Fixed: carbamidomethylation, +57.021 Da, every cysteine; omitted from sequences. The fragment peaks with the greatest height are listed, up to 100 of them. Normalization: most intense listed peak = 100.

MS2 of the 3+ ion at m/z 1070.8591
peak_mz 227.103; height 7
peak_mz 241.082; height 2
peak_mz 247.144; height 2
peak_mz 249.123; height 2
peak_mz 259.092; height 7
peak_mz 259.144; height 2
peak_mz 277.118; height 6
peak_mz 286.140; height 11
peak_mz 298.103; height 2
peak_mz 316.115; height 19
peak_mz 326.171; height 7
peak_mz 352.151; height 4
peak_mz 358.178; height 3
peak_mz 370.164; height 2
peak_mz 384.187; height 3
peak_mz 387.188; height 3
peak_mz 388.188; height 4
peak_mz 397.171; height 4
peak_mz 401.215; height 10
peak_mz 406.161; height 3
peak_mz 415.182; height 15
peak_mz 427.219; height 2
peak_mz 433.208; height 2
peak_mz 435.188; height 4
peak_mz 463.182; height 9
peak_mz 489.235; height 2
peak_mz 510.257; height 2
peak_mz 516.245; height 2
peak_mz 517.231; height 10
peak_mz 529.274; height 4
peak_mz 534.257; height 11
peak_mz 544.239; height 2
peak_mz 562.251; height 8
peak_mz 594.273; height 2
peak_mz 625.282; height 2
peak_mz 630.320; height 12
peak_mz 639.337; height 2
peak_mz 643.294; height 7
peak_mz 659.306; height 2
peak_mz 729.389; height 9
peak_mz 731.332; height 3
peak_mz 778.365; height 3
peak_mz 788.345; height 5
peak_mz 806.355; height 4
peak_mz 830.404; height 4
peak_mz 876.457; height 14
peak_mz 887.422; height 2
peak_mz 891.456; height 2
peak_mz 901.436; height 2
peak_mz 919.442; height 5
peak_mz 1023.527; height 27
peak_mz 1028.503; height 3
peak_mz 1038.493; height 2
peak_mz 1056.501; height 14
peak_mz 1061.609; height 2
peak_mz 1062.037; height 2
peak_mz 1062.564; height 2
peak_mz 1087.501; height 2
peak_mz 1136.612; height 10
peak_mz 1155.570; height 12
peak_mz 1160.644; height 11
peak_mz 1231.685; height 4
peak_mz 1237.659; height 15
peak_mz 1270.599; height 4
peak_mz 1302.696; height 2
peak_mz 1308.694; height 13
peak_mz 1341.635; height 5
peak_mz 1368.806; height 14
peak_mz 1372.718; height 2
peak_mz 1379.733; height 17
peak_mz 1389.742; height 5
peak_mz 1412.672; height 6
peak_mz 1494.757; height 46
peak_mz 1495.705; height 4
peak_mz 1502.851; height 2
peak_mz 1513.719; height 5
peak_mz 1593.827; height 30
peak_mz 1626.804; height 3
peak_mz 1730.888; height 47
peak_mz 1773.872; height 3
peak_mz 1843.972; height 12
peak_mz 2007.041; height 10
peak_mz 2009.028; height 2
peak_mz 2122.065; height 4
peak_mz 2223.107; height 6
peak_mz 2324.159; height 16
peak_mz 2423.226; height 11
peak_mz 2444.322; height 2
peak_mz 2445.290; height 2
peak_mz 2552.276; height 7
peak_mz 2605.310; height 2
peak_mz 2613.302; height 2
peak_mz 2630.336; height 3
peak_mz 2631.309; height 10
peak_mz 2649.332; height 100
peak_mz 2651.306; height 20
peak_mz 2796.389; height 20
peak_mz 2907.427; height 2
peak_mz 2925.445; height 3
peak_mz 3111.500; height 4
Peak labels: 401.215 [y3 +PER], 529.274 [y4 +Q], 630.320 [y5 +T], 729.389 [y6 +V], 876.457 [y7 +F], 1023.527 [y8 +F], 1136.612 [y9 +I], 1237.659 [y10 +T], 1308.694 [y11 +A], 1379.733 [y12 +A], 1494.757 [y13 +D], 1593.827 [y14 +V], 1730.888 [y15 +H], 1843.972 [y16 +L], 2007.041 [y17 +Y], 2122.065 [y18 +D], 2223.107 [y19 +T], 2324.159 [y20 +T], 2423.226 [y21 +V], 2552.276 [y22 +E], 2649.332 [y23 +P], 2796.389 [y24 +F], 2925.445 [y25 +E], 3111.500 [y27 +GE], 286.140 [b3 +VGE], 415.182 [b4 +E], 562.251 [b5 +F], 659.306 [b6 +P], 788.345 [b7 +E], 887.422 [b8 +V], 2907.427 [b26], 384.187 [y3-NH3], 2631.309 [y23-H2O], 397.171 [b4-H2O], 544.239 [b5-H2O], 387.188 [a4], 534.257 [a5], 227.103 [internal PE], 241.082 [internal EE-H2O], 247.144 [internal FV], 249.123 [internal EF-CO], 259.092 [internal EE], 277.118 [internal EF], 298.103 [internal GEE-H2O], 316.115 [internal GEE], 326.171 [internal PEV], 406.161 [internal EEF], 427.219 [internal PEVT], 463.182 [internal GEEF], 643.294 [internal PEVTTD]
Assignment: VGEEFPEVTTDYLHVDAATIFFVTQPER
Confidence in the match: 0.99
Modified residues: none
Elemental formula: C147H216N34O47
Calculated monoisotopic mass: 3209.5557 Da
Error: -0.1 ppm
Explained intensity: 74%
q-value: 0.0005
Protein: 3-isopropylmalate dehydrogenase (leuB, A0ABY3Z2S9)
Position in protein: 204-231
Protein's organism: Streptomyces rimosus
Measured neutral mass: 3209.555 Da
Residues whose order the peaks leave open: G2-E3, E27-R28

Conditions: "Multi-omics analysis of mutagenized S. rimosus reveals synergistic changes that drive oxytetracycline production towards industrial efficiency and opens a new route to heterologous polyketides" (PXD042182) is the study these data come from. The sample analysed here came from Streptomyces rimosus subsp. rimosus. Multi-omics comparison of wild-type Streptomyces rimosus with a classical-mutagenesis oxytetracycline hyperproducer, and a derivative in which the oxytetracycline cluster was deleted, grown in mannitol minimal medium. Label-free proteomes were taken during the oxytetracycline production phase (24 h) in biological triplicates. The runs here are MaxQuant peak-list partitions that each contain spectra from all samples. Sample conditions: material: cells. The digest was prepared with trypsin. Instrument: Q Exactive HF. Charge deconvolution was applied to those fragments whose charge was readable.